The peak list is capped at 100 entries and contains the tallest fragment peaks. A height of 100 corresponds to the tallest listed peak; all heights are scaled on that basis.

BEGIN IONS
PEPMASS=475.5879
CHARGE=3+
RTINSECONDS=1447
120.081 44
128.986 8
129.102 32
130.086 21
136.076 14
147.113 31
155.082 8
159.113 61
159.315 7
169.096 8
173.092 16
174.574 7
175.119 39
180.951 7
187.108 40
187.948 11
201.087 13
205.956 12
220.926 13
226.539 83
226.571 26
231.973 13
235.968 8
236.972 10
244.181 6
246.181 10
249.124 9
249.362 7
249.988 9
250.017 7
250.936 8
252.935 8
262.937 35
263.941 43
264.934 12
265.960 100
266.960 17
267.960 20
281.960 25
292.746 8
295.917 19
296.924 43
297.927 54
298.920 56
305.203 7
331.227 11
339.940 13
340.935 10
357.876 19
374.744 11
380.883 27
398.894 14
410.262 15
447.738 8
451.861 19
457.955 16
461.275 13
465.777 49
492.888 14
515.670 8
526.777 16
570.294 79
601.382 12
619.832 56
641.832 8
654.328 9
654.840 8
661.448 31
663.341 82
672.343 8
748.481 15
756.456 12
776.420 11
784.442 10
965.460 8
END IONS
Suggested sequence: VSVSGTTYEVARR 99%
Mods: none
Monoisotopic mass: 1423.7419 Da
Bond coverage: 6 of 12
Order not fixed by the main ion series: G5-T6, T7-R12
Ions assigned: 136.076 = imm. Y | 159.113 = a(2) | 169.096 = b(2)-H2O | 175.119 = y(1) | 187.108 = b(2) | 447.738 = y(7)++ | 526.777 = y(9)++ | 570.294 = y(10)++ | 619.832 = y(11)++ | 663.341 = y(12)++

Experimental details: The sample was sourced from Fomitopsis pinicola. The proteins underwent trypsin digestion. Instrument for these spectra: Orbitrap Exploris 480.